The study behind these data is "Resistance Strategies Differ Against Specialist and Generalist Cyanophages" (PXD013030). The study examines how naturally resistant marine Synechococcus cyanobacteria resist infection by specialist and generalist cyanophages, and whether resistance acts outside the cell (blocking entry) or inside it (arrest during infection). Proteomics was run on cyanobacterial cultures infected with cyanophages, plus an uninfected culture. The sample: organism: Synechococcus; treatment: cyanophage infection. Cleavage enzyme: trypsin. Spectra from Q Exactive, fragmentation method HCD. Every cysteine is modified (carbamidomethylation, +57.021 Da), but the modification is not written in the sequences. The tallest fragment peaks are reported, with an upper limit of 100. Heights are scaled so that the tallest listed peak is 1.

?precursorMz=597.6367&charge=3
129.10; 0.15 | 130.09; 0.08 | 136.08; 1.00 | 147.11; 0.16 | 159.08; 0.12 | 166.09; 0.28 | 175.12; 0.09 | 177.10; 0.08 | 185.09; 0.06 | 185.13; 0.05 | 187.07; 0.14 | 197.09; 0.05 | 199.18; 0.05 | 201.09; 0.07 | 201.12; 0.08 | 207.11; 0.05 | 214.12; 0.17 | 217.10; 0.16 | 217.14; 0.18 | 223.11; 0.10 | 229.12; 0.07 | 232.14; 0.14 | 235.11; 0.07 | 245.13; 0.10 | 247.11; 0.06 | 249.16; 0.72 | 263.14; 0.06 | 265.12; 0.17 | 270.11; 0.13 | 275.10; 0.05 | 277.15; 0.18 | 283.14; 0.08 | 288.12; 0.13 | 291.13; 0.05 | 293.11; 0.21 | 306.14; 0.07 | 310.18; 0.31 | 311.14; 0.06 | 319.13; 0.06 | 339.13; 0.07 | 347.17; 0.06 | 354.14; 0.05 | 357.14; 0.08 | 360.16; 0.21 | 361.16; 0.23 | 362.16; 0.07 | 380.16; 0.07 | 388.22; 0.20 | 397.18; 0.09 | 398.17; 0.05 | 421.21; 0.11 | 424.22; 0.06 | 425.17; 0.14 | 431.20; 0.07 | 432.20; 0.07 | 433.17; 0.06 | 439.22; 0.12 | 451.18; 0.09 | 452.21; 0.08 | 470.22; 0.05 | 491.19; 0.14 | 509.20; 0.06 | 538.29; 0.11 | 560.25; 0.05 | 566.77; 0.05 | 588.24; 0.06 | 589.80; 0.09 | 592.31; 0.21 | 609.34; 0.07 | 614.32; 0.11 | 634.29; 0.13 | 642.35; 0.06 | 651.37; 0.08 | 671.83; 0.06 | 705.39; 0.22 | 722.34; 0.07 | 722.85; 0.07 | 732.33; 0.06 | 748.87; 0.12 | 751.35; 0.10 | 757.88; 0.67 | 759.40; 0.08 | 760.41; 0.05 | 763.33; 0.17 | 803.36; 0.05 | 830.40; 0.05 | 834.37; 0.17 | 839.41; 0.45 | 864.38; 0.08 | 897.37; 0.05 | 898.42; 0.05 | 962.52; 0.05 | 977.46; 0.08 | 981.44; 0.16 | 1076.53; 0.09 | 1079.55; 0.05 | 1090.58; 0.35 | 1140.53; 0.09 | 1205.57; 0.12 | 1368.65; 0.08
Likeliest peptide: IYATDHPDQVLVEYK
Estimated probability: 0.99
Calculated mass: 1789.8887 Da; Bonds covered: 9 of 14; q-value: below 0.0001; Observed mass: 1789.888 Da; Order not shown by the fragments: A3-T4, P7-V10, L11-V12
Fragment ions:
| m/z | ion |
|---|---|
| 129.10 | y1-H2O |
| 130.09 | y1-NH3 |
| 136.08 | imm(Y) |
| 147.11 | y1 |
| 249.16 | a2 |
| 270.11 | int. ATD-H2O |
| 277.15 | b2 |
| 288.12 | int. ATD |
| 310.18 | y2 |
| 354.14 | int. TDH |
| 421.21 | y3-H2O |
| 425.17 | int. ATDH |
| 439.22 | y3 |
| 451.18 | int. YATD |
| 614.32 | y10^2 |
| 651.37 | y5 |
| 671.83 | y11^2 |
| 748.87 | y13-H2O^2 |
| 757.88 | y13^2 |
| 830.40 | y14-H2O^2 |
| 839.41 | y14^2 |
| 1090.58 | y9 |
| 1140.53 | b10 |